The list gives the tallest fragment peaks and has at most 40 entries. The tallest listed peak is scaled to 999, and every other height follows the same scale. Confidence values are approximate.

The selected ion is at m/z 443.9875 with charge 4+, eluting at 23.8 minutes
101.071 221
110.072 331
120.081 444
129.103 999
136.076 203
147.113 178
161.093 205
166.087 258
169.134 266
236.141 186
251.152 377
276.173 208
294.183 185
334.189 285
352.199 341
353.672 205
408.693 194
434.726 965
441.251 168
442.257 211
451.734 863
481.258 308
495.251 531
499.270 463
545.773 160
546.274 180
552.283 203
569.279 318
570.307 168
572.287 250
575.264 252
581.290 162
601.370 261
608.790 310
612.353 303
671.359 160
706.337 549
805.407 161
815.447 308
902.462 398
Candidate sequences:
1) LHTFLATSPVHMQYK - confident
Modifications: none
Calculated monoisotopic mass: 1771.9080 Da
Precursor error: +7.3 ppm
Share of listed intensity explained: 65%
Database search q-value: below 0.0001
Protein: 2-isopropylmalate synthase (leuA, Q726X5)
Stretches of unproven order: L1-H2, M12-Y14
Interpreted peaks: 147.113 = y1, 569.279 = y4, 706.337 = y5, 353.672 = y5++, 805.407 = y6, 902.462 = y7, 451.734 = y7++, 495.251 = y8++, 545.773 = y9++, 581.290 = y10++, 251.152 = b2, 352.199 = b3, 499.270 = b4, 612.353 = b5, 129.103 = y1-H2O, 572.287 = y10-H2O++, 334.189 = b3-H2O, 481.258 = b4-H2O, 101.071 = immonium Q, 110.072 = immonium H, 120.081 = immonium F, 136.076 = immonium Y, 546.274 = y9++ isotope

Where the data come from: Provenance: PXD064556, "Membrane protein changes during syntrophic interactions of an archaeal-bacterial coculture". Organisms in this study: Nitratidesulfovibrio vulgaris str. Hildenborough and Methanococcus maripaludis S2. Experimental condition: material: whole cells; medium: CCMA medium, anaerobic, 37 °C; time: stationary phase. Protein digestion was performed with trypsin. Mass spectrometer: Orbitrap Exploris 480. Fragmentation method: HCD.